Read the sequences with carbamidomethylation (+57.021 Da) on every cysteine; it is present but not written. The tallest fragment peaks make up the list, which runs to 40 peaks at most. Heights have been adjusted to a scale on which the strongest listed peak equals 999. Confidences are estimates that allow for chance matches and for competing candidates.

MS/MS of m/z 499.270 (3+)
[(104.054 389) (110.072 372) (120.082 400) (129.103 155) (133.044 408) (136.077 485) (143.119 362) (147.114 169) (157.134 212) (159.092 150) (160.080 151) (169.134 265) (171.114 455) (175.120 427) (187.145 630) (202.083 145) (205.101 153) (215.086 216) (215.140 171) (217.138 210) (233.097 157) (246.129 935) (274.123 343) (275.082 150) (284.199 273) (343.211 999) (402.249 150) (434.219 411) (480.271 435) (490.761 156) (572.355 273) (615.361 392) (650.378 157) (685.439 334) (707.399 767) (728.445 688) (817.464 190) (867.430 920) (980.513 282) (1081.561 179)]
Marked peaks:
  175.12 y1
  343.21 y3
  480.27 y4
  650.38 y6
  707.40 y7
  867.43 y8
  434.22 y8²⁺
  980.51 y9
  490.76 y9²⁺
  1081.56 y10
  171.11 b2
  284.20 b3
  143.12 a2
  187.15 internal-TL-CO
  205.10 internal-MT-CO
  215.09 internal-MT-H2O
  215.14 internal-TL
  233.10 internal-MT
  246.13 internal-LC-CO
  274.12 internal-LC
  275.08 internal-CGG
  104.05 M immonium
  110.07 H immonium
  133.04 C(cam) immonium
Shortlist: {"LGLMTLCGGIHPAR": "99%"}
PTMs: only the fixed ones
Chemical formula: C64H110N20O17S2
Cleavages seen: 10 of 13
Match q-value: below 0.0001
Organism: Candida albicans
Measured neutral mass: 1494.788 Da
Order not fixed by the main ion series: L1-G2, G9-I10, P12-A13

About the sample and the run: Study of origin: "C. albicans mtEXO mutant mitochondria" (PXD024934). Taxonomy: Candida albicans. Sample conditions: material: isolated mitochondria; extract: FASP trypsin digest. The digest was prepared with trypsin. Instrument: LTQ Orbitrap Elite; fragmentation: HCD.